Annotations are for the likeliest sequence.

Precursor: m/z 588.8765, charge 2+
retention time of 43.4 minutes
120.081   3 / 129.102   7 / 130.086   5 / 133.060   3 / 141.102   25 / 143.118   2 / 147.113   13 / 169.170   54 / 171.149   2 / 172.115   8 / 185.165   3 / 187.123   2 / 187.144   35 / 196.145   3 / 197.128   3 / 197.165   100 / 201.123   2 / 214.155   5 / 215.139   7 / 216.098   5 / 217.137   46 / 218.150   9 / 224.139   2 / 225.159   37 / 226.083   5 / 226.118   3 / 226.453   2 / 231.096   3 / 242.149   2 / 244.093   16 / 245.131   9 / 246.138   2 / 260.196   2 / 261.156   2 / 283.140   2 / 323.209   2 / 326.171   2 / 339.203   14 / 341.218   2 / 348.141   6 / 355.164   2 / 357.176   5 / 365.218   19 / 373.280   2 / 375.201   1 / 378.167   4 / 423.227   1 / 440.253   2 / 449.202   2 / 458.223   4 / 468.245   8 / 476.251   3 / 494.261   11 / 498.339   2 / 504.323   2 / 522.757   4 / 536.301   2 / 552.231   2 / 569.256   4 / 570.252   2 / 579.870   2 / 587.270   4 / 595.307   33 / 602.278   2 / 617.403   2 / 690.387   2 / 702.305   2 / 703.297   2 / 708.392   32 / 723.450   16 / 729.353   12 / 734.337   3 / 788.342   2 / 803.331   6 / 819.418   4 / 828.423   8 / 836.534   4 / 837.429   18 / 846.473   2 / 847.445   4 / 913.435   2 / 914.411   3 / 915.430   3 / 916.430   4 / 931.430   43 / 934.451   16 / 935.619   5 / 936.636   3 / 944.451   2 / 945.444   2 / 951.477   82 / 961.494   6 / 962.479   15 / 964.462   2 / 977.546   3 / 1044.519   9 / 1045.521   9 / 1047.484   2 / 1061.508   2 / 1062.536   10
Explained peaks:
498.339 y4
723.450 y6
836.534 y7
242.149 b2
341.218 b3
224.139 b2-H2O
323.209 b3-H2O
214.155 a2
579.870 parent-H2O++
Ranked matches:
1) QIVLPQPILR | 90%
Elemental formula: C55H97N15O13; Theoretical neutral mass: 1175.7390 Da; Matched intensity: 4%
Looks chimeric with: TLDNDIMLIK, 2+, precursor 588.32. Ions: y1 147.113, b2 215.139, y2 260.196, y3 373.280, y4 504.323, y5 617.403, y7 846.473

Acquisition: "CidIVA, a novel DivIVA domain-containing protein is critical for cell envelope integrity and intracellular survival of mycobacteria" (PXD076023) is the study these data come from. Conditions of this sample: organism: Mycobacterium smegmatis; material: cell lysate immunoprecipitate; treatment: anti-FLAG pull-down; time: 12 h growth. Digestion was done with trypsin. Acquired on orbitrap with HCD.